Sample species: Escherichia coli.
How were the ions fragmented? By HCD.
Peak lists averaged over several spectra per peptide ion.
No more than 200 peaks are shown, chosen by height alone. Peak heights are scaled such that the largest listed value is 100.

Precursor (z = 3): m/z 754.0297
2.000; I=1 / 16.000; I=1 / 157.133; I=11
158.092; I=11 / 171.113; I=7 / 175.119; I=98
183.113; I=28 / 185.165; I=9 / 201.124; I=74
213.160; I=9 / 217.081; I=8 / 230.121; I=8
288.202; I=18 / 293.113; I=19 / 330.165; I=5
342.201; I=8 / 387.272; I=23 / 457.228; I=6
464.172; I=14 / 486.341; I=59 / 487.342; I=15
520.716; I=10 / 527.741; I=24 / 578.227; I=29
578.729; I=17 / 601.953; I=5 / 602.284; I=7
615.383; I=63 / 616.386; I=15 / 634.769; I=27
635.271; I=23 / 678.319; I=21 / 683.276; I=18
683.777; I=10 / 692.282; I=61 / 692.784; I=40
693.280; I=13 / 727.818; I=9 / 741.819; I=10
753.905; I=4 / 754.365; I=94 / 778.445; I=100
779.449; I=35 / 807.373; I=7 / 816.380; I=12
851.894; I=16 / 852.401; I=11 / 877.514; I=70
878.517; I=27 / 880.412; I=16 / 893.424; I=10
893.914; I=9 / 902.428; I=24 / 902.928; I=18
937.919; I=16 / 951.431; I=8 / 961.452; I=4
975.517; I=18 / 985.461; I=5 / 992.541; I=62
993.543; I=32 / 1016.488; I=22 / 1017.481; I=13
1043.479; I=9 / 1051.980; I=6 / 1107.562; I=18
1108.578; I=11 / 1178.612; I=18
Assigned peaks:
| m/z | ion |
|---|---|
| 175.12 | y1 +R |
| 288.20 | y2 +L |
| 387.27 | y3 +V |
| 486.34 | y4 +V |
| 615.38 | y5 +E |
| 778.45 | y6 +Y |
| 877.51 | y7 +V |
| 992.54 | y8 +D |
| 1107.56 | y9 +D |
| 1178.61 | y10 +A |
| 1016.49 | y18++ |
| 342.20 | b3 +LDL |
| 158.09 | y1-NH3 |
| 975.52 | y8-NH3 |
| 951.43 | y17-NH3++ |
| 578.23 | b5-H2O |
| 201.12 | a2 |
| 185.17 | VL-CO internal |
| 213.16 | VL internal |
| 293.11 | YE internal |
| 487.34 | y4 iso1 |
| 616.39 | y5 iso1 |
| 779.45 | y6 iso1 |
| 878.52 | y7 iso1 |
| 993.54 | y8 iso1 |
| 1108.58 | y9 iso1 |
Top hit: LDLDTASSQLADDVYEVVLR, carrying a potassium ion in place of a proton (+37.956 Da) at an undetermined site
Confidence: 99%